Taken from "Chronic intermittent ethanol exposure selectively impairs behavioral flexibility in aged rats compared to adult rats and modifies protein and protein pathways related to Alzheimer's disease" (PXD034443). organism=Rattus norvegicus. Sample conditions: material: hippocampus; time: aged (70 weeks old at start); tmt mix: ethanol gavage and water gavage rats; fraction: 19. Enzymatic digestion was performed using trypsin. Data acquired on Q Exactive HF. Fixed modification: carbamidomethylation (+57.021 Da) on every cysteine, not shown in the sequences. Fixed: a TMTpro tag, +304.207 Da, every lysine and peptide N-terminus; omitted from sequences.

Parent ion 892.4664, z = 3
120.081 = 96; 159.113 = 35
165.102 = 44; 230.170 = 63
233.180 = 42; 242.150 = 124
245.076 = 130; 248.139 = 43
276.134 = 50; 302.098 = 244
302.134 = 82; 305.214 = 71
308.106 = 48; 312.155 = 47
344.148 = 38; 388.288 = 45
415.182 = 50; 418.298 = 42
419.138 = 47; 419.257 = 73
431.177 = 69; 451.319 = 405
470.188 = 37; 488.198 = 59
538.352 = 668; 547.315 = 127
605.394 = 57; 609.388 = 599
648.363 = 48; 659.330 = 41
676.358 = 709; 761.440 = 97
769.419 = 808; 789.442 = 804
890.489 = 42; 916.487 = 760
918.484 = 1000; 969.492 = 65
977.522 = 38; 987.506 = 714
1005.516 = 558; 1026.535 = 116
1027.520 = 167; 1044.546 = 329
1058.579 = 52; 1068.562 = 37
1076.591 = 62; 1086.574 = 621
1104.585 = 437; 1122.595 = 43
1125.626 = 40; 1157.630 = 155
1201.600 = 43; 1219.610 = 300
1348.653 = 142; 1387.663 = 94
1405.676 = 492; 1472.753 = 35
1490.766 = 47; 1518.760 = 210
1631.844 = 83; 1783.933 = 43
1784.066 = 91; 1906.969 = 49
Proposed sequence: NQELESVDEGLLQFCASK [confident]
Mods: only the fixed ones
Calculated mass: 2674.3769 Da
Share of listed intensity explained: 92%
Backbone bonds with an ion: 17 of 17
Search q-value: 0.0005
Fragment assignments: 451.319 is y1 +K | 538.352 is y2 +S | 609.388 is y3 +A | 769.419 is y4 +C | 916.487 is y5 +F | 1044.546 is y6 +Q | 1157.630 is y7 +L | 419.257 is b1 +N | 547.315 is b2 +Q | 676.358 is b3 +E | 789.442 is b4 +L | 918.484 is b5 +E | 1005.516 is b6 +S | 1104.585 is b7 +V | 1219.610 is b8 +D | 1348.653 is b9 +E | 1405.676 is b10 +G | 1518.760 is b11 +L | 1631.844 is b12 +L | 1906.969 is b14 +QF | 1026.535 is y6-H2O | 1027.520 is y6-NH3 | 659.330 is b3-NH3 | 987.506 is b6-H2O | 1086.574 is b7-H2O | 1201.600 is b8-H2O | 1387.663 is b10-H2O | 648.363 is a3 | 890.489 is a5 | 977.522 is a6 | 1076.591 is a7 | 1490.766 is a11 | 242.150 is internal LQ | 245.076 is internal DE | 248.139 is internal QF-CO | 276.134 is internal QF | 302.098 is internal DEG | 302.134 is internal SVD | 308.106 is internal FC | 415.182 is internal DEGL | 431.177 is internal ESVD | 120.081 is imm. F | 305.214 is intact tag